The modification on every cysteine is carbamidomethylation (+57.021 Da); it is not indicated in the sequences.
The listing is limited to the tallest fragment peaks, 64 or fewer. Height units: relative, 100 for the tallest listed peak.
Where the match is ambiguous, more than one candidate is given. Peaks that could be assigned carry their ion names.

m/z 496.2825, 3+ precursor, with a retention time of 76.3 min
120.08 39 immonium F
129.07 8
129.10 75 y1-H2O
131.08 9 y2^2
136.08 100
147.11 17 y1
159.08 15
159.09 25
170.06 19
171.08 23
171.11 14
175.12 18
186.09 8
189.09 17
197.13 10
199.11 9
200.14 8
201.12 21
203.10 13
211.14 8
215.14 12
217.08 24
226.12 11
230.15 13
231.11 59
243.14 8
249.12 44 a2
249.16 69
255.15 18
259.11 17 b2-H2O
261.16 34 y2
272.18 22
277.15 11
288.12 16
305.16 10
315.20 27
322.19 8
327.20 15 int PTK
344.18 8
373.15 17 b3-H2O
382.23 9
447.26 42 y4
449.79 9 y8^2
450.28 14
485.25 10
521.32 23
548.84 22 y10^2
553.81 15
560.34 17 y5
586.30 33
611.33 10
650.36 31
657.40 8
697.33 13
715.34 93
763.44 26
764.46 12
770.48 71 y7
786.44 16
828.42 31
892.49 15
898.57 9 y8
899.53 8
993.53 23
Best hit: EFNPTKPLLSVNK, probability 0.99
Molecular formula: C68H111N17O20 | Calculated mass: 1485.8191 Da | Intensity explained: 30% | Bond coverage: 7 of 12 | Protein match: Ataxin-2-like protein (ATXN2L, Q8WWM7) | Taxon: Homo sapiens | Precursor neutral mass: 1485.826 Da | Residues whose order the peaks leave open: E1-N3, P4-T5, P7-L8, S10-V11
Looks chimeric with: WLSAEIEDVKPAK (3+), giving y3 315.20, y6 657.40, y7 786.44, y8 899.53

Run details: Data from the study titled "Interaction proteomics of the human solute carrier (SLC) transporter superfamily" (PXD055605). Taxon: Homo sapiens. Affinity purification–mass spectrometry map of protein interactors for about 400 human solute carrier transporters, each expressed as a doxycycline-inducible strep-HA-tagged bait in HEK 293 cells. This subset holds two biological replicate pulldowns of a single bait, SLC15A3. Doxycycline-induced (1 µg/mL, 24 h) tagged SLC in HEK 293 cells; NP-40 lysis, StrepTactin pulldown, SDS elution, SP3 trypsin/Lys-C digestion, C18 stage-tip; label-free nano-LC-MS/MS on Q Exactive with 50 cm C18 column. Conditions of this sample: strain: HEK 293 Jump In T-REx; material: cells; genotype: overexpression of strep-HA-tagged SLC15A3; treatment: doxycycline induction; dose: 1 µg/mL doxycycline; time: 24 h induction; medium: high-glucose DMEM with 10% FBS; extract: StrepTactin affinity purification. Digestion of the proteins employed trypsin. Note that the data were acquired on Q Exactive with HCD fragmentation.